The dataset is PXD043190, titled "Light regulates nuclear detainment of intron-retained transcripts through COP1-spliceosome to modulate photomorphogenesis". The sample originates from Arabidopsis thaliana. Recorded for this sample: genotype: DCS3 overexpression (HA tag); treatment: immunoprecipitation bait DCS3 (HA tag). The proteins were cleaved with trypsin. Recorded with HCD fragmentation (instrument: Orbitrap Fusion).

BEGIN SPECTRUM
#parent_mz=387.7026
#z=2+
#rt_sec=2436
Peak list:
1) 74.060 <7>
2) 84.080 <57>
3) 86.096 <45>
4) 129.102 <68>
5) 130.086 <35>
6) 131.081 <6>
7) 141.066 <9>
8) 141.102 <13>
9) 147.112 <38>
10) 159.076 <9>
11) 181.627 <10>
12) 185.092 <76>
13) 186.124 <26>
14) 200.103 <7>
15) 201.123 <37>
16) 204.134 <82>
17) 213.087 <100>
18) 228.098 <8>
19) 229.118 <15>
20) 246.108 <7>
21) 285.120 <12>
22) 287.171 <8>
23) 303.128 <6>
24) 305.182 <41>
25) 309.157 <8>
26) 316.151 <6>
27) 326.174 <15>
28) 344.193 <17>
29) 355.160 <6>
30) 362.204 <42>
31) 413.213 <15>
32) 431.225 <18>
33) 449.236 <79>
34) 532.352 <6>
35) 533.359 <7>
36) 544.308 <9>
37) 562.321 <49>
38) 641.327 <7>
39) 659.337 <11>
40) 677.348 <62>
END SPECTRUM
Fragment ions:
147.112: y1 +K
204.134: y2 +G
305.182: y3 +T
362.204: y4 +G
449.236: y5 +S
562.321: y6 +L
677.348: y7 +D
213.087: b2 +PD
326.174: b3 +L
129.102: y1-H2O
130.086: y1-NH3
186.124: y2-H2O
287.171: y3-H2O
344.193: y4-H2O
431.225: y5-H2O
544.308: y6-H2O
659.337: y7-H2O
185.092: a2
131.081: int. GT-CO
141.066: int. GT-H2O
159.076: int. GT
201.123: int. LS
228.098: int. SGT-H2O
229.118: int. DL
246.108: int. SGT
303.128: int. SGTG
316.151: int. DLS
74.060: immonium T
84.080: immonium K-NH3
86.096: immonium L/I
Leading candidate: PDLSGTGK
Probability correct: 99%
Also possible: none in contention
Modifications: none; Molecular formula: C32H55N9O13; Calculated mass: 773.3919 Da; Bonds covered: 7 of 7; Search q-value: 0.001; Measured neutral mass: 773.391 Da; Residues the ladder does not order: none